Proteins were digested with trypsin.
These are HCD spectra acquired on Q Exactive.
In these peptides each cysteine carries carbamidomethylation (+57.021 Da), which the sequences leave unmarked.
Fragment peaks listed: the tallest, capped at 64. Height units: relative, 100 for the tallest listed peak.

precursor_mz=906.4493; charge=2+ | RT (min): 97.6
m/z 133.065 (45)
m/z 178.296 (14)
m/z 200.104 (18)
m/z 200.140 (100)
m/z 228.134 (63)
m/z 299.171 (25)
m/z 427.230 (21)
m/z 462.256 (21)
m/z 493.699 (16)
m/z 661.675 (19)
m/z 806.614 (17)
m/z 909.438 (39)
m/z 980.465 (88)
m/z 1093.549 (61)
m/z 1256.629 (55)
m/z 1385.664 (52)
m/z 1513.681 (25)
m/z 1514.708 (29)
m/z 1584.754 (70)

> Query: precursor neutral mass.
1810.884 Da, i.e. (m/z − 1.00728) × 2.

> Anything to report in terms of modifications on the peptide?
No.

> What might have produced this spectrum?
NIAQEYLAENGFDTVK
Reliability: 0.99

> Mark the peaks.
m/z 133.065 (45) [unassigned]
m/z 178.296 (14) [unassigned]
m/z 200.104 (18) [int. AQ]
m/z 200.140 (100) [a2]
m/z 228.134 (63) [b2]
m/z 299.171 (25) [b3]
m/z 427.230 (21) [b4]
m/z 462.256 (21) [y4]
m/z 493.699 (16) [unassigned]
m/z 661.675 (19) [unassigned]
m/z 806.614 (17) [unassigned]
m/z 909.438 (39) [y8]
m/z 980.465 (88) [y9]
m/z 1093.549 (61) [y10]
m/z 1256.629 (55) [y11]
m/z 1385.664 (52) [y12]
m/z 1513.681 (25) [unassigned]
m/z 1514.708 (29) [unassigned]
m/z 1584.754 (70) [y14]

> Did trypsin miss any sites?
There are none.